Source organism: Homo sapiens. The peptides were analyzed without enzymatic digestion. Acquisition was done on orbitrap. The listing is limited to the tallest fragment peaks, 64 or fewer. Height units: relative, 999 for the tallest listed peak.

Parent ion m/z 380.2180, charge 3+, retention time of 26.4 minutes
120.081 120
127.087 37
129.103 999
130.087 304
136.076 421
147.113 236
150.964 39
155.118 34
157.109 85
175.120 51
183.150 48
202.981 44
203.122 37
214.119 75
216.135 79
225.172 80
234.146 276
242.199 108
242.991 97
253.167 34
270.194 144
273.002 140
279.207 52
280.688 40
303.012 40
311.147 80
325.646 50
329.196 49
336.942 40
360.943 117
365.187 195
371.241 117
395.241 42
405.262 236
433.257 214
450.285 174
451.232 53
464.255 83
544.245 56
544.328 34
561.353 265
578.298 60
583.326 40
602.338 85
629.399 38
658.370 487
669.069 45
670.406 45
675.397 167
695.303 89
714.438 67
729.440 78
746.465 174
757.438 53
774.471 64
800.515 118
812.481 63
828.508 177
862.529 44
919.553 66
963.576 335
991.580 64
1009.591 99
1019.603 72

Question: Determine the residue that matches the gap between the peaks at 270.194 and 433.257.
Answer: It works out to 163.063, which fits tyrosine (Y) (residue mass 163.063).

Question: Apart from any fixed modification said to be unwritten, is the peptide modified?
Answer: No, none.

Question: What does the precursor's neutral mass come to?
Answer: 1137.632 Da. Working: subtract the proton mass 1.00728 from the m/z, then multiply by 3.

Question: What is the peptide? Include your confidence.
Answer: RIYKNVMSK (prob. 99%)

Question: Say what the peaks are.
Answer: 147.113 y1+; 234.146 y2+; 365.187 y3+; 464.255 y4+; 578.298 y5+; 270.194 b2+; 433.257 b3+; 561.353 b4+; 675.397 b5+; 774.471 b6+; 129.103 y1-H2O+; 130.087 y1-NH3+; 216.135 y2-H2O+; 253.167 b2-NH3+; 127.087 b2-NH3++; 544.328 b4-NH3+; 658.370 b5-NH3+; 329.196 b5-H2O++; 757.438 b6-NH3+; 242.199 a2+; 405.262 a3+; 746.465 a6+; 214.119 int NV; 136.076 Imm-Y